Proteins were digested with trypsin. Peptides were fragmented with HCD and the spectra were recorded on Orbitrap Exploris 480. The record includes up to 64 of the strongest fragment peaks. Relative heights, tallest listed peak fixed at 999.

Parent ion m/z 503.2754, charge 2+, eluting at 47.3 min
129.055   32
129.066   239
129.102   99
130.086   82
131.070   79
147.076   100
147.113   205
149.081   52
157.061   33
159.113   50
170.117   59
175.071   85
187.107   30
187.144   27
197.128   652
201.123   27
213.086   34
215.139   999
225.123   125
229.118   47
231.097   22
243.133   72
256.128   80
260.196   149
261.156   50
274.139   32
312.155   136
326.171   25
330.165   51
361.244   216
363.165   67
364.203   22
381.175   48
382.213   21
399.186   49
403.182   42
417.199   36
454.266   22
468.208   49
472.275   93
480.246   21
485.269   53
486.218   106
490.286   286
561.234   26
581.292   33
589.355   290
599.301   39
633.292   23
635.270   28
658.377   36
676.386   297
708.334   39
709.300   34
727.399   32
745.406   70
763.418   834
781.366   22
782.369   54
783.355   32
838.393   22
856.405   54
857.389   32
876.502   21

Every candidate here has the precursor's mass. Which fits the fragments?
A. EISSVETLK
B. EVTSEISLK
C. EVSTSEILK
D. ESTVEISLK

A fits best. Matched fragment ions of the b and y series: 12 for A, 8 for B, 6 for C and 5 for D.

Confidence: 99%
Labelled peaks: 129.10 y1-H2O; 130.09 y1-NH3; 147.08 SS-CO internal; 147.11 y1; 157.06 SS-H2O internal; 159.11 SV-CO internal; 175.07 SS internal; 187.11 SV internal; 201.12 IS internal; 213.09 ET-H2O internal; 215.14 a2; 225.12 b2-H2O; 229.12 VE internal; 231.10 ET internal; 243.13 b2; 256.13 SSV-H2O internal; 260.20 y2; 274.14 SSV internal; 312.16 b3-H2O; 330.17 b3; 361.24 y3; 382.21 y7++; 399.19 b4-H2O; 403.18 SSVE internal; 417.20 b4; 472.28 y4-H2O; 490.29 y4; 589.36 y5; 658.38 y6-H2O; 676.39 y6; 745.41 y7-H2O; 763.42 y7; 876.50 y8